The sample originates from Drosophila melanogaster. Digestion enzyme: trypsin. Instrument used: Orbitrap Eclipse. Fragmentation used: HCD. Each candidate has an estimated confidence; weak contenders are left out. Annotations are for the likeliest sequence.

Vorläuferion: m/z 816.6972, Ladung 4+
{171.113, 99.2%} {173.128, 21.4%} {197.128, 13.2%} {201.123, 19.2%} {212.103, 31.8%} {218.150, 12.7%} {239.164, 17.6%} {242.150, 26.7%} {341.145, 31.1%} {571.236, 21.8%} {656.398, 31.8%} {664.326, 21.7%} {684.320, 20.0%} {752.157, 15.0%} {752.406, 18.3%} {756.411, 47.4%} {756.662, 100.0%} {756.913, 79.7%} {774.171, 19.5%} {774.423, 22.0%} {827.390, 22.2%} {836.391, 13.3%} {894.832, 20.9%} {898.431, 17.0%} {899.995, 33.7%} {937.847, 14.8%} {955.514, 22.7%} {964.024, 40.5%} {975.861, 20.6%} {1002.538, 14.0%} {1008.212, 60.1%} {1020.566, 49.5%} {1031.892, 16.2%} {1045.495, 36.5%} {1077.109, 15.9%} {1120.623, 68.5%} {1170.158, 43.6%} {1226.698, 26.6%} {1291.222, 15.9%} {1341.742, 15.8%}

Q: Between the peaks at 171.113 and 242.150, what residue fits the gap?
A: The two peaks differ by 71.037; this matches alanine (A), residue mass 71.037.

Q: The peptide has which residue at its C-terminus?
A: Lysine, symbol K.

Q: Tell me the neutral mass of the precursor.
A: With 1.00728 as the proton mass, (m/z − 1.00728) × 4 = 3262.760 Da.

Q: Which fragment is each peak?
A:
b2	171.113
internal PV	197.128
y2-NH3	201.123
internal PN	212.103
y2	218.150
b3	242.150
internal PNE	341.145
internal PNETE	571.236
y6	656.398
internal PNETEI	684.320
y27^4	756.411
y27^4 13C	756.662
y27^4 13C2	756.913
y28^4	774.171
y28^4 13C	774.423
y24^3	894.832
y16^2	899.995
y25^3	937.847
y17-NH3^2	955.514
y17^2	964.024
y26^3	975.861
y27^3	1008.212
y18^2	1020.566
y28^3	1031.892
y19^2	1077.109
y20^2	1120.623
y21^2	1170.158
y22^2	1226.698
y23^2	1291.222
y24^2	1341.742

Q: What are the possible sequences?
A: VAAPNETEIVSILQNTC[+57.0215]KREGLALPVELAK - 0.99
Likely co-fragmented peptide: SIVTDVLAGYNGTIFAYGQTSSGK/3 at m/z 817.08, with y7 664.326, y8 827.390, y9 898.431, y10 1045.495